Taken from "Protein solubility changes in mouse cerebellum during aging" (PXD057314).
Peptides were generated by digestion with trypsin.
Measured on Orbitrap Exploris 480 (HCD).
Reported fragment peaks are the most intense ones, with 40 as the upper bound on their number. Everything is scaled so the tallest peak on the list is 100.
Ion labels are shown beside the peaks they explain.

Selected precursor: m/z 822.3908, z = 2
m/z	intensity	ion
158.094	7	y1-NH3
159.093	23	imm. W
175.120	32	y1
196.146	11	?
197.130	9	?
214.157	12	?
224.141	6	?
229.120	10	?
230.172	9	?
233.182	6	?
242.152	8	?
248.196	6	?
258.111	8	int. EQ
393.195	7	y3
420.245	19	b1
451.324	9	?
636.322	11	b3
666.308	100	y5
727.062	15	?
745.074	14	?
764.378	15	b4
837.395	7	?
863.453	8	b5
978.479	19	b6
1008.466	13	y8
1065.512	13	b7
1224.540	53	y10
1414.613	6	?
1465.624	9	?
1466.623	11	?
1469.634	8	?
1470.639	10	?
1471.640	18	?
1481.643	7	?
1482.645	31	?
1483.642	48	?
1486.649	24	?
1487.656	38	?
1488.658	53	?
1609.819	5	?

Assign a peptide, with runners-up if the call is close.
[TMTpro]-DSEQVDSWMSR
Reliability: 99%
Other contenders: none found

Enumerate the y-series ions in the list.
y1, y3, y5, y8 and y10.